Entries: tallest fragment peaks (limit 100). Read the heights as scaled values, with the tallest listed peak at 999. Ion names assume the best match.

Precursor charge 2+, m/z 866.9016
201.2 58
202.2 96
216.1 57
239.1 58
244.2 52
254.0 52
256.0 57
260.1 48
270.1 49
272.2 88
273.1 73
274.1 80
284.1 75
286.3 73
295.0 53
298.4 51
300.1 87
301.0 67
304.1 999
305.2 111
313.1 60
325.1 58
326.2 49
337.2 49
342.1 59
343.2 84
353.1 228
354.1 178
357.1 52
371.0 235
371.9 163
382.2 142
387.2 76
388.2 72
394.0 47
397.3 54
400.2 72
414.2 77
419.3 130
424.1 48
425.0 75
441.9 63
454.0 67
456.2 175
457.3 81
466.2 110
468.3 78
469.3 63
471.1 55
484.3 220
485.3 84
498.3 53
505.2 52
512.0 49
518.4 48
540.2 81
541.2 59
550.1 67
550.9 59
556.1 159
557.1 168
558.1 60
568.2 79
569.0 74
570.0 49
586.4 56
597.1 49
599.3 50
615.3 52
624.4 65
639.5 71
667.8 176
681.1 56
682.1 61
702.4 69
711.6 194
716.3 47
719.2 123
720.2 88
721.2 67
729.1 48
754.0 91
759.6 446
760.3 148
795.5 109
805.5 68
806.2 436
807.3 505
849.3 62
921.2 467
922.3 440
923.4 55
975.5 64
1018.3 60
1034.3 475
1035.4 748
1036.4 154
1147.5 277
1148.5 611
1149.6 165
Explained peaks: 304.1 = y2 +ER, 419.3 = y3 +D, 556.1 = y4 +H, 719.2 = y5 +Y, 806.2 = y6 +S, 921.2 = y7 +D, 1034.3 = y8 +L, 1147.5 = y9 +L, 759.6 = y12^2 +PSW, 216.1 = b3 +GSA, 313.1 = b4 +P, 400.2 = b5 +S, 295.0 = b4-H2O, 382.2 = b5-H2O, 568.2 = b6-H2O
Possible peptides: {"GSAPSWLLDSYHDER": "99%"}
Mods: none | Chemical formula: C76H109N21O26 | Precursor mass error: +2.0 ppm | Source protein: Uncharacterized aromatic compound monooxygenase YhjG (yhjG, O07561) | Residues: 315-329 | Stretches of unproven order: G1-A3, E14-R15

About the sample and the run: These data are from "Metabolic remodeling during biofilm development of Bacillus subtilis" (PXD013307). Taxon: Bacillus subtilis subsp. subtilis NCIB 3610 = ATCC 6051 = DSM 10. Sample details: strain: NCIB 3610; material: pellicle biofilm cells; time: 32 h. The digest was prepared with trypsin. Which fragmentation method? HCD. Low-resolution MS/MS; allow 0.5 m/z on fragment masses.